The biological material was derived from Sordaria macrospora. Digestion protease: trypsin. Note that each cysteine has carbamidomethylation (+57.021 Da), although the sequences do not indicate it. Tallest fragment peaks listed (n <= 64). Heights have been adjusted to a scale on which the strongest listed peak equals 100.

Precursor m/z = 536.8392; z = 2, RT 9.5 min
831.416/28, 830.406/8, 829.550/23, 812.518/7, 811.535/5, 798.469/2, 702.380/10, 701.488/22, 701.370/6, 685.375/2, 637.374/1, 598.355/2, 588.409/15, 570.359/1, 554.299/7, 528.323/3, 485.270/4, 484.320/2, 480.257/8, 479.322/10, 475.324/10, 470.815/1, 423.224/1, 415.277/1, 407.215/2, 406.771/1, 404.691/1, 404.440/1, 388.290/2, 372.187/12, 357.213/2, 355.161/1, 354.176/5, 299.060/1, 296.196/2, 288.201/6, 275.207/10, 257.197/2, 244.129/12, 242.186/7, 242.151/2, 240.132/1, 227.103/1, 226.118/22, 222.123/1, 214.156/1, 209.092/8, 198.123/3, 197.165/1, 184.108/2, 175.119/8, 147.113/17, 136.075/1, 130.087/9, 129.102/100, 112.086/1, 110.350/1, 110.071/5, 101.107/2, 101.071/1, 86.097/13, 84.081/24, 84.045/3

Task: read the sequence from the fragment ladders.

Neutral mass 1071.664 Da (precursor m/z 536.8392, 2+).

y ions in order from the C-terminus, measured from water plus a proton (19.018):
y1 147.113: +128.095 = K
y2 275.207: +128.094 = K
y3 388.290: +113.083 = L/I
y4 475.324: +87.034 = S
y5 588.409: +113.085 = L/I
y6 701.488: +113.079 = L/I
y7 829.550: +128.062 = Q
Going from the last y ion to the whole peptide (MH+): 243.12 = a gap that could be D + K, or R + S

The b-ion series, read from the N-terminus, with a start of 1.007 (one proton):
b2 244.129: +243.122 = a gap that could be D + K, or R + S
b3 372.187: +128.058 = Q
b4 485.270: +113.083 = L/I
b5 598.355: +113.085 = L/I
b7 798.469: +200.114 = a gap that could be L/I + S, or T + V
From the last b ion to the whole peptide (MH+, less water): 256.19 = a mass that would fit K + K

What the steps support is {243.122}QLLSLKK; they leave the rest open. L is written for L/I.

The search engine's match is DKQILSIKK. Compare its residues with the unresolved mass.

243.122 = DK (calculated 243.122)
Whole peptide: calculated 1071.665 Da, measured 1071.664.

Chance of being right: 99%
Peak annotations: 147.113 y1 | 275.207 y2 | 388.290 y3 | 475.324 y4 | 588.409 y5 | 701.488 y6 | 829.550 y7 | 415.277 y7++ | 479.322 y8++ | 244.129 b2 | 372.187 b3 | 485.270 b4 | 598.355 b5 | 798.469 b7 | 129.102 y1-H2O | 130.087 y1-NH3 | 257.197 y2-H2O | 811.535 y7-H2O | 812.518 y7-NH3 | 406.771 y7-NH3++ | 470.815 y8-NH3++ | 226.118 b2-H2O | 227.103 b2-NH3 | 354.176 b3-H2O | 355.161 b3-NH3 | 570.359 a5 | 528.323 prec-NH3++ | 214.156 internal QI-CO | 242.151 internal QI | 242.186 internal IK | 84.045 immonium Q-NH3 | 84.081 immonium K-NH3 | 86.097 immonium L/I | 101.071 immonium Q | 101.107 immonium K